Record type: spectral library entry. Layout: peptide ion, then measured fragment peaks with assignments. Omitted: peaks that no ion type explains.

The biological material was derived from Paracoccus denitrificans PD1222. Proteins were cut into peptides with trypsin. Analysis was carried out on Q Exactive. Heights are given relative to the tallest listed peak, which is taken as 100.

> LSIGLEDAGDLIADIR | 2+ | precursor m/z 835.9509
143.1183 11 IG-CO internal
171.1131 18 IG internal
173.1286 11 a2
175.1192 21 y1
201.1237 28 b2
240.1335 3 SIG-H2O internal
243.1339 5 LE internal
244.0932 3 DAG internal
258.1454 16 SIG internal
284.1968 8 IGL internal
288.2032 100 y2
296.1971 11 b3-H2O
300.1562 6 GLE internal
343.2351 8 a4
353.2190 14 b4-H2O
371.2302 20 b4
403.2316 11 y3
413.2416 4 IGLE internal
415.1819 6 GLED internal
474.2681 17 y4
587.3552 11 y5
700.4363 23 y6
815.4572 8 y7
872.4840 46 y8
943.5200 34 y9
1058.5499 46 y10
1169.5762 7 y11-H2O
1187.5929 55 y11
1300.6676 12 y12
1357.7002 43 y13
Assignment confidence: 99%